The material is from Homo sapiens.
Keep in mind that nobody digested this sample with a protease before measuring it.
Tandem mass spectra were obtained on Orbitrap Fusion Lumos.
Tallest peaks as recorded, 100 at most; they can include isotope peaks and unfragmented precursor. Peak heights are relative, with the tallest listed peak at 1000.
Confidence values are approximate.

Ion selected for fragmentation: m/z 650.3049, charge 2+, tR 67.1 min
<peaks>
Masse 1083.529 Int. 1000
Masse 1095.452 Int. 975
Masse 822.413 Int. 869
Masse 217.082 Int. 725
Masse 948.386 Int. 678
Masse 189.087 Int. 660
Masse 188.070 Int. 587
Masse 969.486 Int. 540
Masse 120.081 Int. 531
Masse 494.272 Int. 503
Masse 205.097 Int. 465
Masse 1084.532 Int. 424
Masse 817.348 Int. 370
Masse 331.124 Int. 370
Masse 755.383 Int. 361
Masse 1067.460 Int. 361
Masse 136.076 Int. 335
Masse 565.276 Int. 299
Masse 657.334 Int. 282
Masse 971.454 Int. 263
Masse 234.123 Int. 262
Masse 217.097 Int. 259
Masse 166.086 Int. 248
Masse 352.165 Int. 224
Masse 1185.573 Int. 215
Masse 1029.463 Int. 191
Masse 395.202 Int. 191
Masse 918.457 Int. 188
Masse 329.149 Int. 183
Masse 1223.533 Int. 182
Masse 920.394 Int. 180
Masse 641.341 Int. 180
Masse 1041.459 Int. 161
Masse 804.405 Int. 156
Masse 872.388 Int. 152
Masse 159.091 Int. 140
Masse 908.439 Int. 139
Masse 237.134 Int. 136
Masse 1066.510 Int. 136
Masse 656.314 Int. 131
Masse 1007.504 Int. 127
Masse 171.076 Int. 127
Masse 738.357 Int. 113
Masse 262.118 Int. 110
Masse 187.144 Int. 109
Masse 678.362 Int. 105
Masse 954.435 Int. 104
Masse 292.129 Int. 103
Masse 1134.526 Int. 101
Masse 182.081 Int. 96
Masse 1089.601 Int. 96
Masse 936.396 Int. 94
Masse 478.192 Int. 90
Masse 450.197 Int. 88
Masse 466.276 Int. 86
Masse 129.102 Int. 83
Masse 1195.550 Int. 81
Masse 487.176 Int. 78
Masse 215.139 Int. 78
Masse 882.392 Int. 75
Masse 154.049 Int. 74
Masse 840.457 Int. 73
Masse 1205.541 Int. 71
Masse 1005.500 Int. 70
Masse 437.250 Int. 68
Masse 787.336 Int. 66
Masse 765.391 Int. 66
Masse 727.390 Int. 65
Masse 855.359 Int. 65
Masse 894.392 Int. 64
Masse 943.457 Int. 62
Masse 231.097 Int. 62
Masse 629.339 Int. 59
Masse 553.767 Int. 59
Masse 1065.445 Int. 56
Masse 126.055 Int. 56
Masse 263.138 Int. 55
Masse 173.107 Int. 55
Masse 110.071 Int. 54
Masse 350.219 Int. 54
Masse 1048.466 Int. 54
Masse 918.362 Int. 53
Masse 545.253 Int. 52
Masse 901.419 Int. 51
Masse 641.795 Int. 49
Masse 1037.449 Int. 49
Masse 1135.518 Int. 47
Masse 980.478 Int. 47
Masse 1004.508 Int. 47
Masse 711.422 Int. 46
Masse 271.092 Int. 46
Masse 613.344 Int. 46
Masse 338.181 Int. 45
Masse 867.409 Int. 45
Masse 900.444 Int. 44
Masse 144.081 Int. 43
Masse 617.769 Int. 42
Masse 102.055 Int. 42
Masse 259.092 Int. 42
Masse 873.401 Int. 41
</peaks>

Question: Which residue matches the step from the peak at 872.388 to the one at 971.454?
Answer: A gap of 99.066 fits valine (V), residue mass 99.068.

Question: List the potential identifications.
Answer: SENFGSIHVYF - 0.99

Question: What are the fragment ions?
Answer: imm E = 102.055, imm H = 110.071, imm F = 120.081, imm Y = 136.076, y1 = 166.086, a2 = 189.087, FG internal = 205.097, b2 = 217.082, NF-28 internal = 234.123, HV internal = 237.134, NF internal = 262.118, VY internal = 263.138, FGS internal = 292.129, y2 = 329.149, b3 = 331.124, SIH internal = 338.181, IHV internal = 350.219, GSIH internal = 395.202, SIHV internal = 437.250, a4 = 450.197, b4 = 478.192, y4 = 565.276, precursor-17^2 = 641.795, y5 = 678.362, y6 = 765.391, y7-18 = 804.405, y7 = 822.413, b8-17 = 855.359, b8 = 872.388, a9 = 943.457, b9-17 = 954.435, y8 = 969.486, b9 = 971.454, y9 = 1083.529, y9+i = 1084.532, b10 = 1134.526, y10-17 = 1195.550